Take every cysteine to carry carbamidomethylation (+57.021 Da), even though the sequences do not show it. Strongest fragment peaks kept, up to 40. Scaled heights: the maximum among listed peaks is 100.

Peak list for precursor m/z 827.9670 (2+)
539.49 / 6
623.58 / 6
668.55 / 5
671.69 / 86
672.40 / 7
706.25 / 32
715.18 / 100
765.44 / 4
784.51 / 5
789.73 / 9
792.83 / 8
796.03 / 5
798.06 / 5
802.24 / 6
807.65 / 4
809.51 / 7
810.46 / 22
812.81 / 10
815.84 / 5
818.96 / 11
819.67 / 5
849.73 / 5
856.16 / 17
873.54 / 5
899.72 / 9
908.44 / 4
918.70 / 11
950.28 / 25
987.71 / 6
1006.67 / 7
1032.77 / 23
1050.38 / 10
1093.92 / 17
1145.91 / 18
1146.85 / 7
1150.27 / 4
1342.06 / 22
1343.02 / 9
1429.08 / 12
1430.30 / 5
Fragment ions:
| m/z | ion |
|---|---|
| 789.73 | y7+ |
| 918.70 | y8+ +E |
| 1032.77 | y9+ +N |
| 1145.91 | y10+ +L |
| 1342.06 | y12+ +PV |
| 671.69 | y12++ |
| 1429.08 | y13+ +S |
| 715.18 | y13++ |
| 623.58 | b6+ |
| 706.25 | y13-H2O++ |
| 849.73 | b8-NH3+ |
| 818.96 | parent-H2O++ |
| 1146.85 | y10+ isotope |
| 1343.02 | y12+ isotope |
Putative peptide: LLSPVLNEGELETLK, probability 90%
PTMs: none
Chemical formula: C74H127N17O25
Explained intensity: 62%
Cleavages seen: 6 of 14
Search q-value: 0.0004
Precursor neutral mass: 1653.919 Da
Residues whose order the peaks leave open: P4-V5, G9-K15

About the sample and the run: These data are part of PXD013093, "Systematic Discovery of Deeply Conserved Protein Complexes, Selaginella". In terms of species, the sample is from Selaginella moellendorffii. Conditions of this sample: run type: fraction series; material: green tissue; extract: native protein extract, size exclusion chromatography; fraction: SEC fraction 33. Digestion: trypsin. Instrument used: Orbitrap Fusion Lumos. Fragment tolerance: 0.5 m/z.